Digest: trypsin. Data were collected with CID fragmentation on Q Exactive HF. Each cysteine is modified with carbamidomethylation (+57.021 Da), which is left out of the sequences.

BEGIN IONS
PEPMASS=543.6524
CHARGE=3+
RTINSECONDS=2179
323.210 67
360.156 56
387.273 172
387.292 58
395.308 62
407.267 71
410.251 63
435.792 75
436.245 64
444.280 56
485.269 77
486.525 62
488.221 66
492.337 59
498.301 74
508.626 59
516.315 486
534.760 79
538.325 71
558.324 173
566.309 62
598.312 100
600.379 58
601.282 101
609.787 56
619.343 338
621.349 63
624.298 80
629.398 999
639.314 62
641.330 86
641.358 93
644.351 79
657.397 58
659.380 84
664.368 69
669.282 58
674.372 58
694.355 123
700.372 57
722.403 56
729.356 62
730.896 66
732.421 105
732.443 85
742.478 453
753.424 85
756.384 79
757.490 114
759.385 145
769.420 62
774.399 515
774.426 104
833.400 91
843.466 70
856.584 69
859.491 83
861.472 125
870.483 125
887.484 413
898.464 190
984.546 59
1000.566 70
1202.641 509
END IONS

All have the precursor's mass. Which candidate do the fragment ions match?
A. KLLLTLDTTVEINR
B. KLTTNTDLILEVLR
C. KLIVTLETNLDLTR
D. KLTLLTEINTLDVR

Select B (KLTTNTDLILEVLR). b and y ions with a match: 0 for A, 9 for B, 0 for C and 0 for D.

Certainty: 0.99
Marked peaks: y3 (387.273), y4 (516.315), y5 (629.398), y6 (742.478), b4 (444.280), b5 (558.324), b7 (774.399), b8 (887.484), b9 (1000.566), y4-H2O (498.301), b6-H2O (641.358), b7-H2O (756.384), a8 (859.491)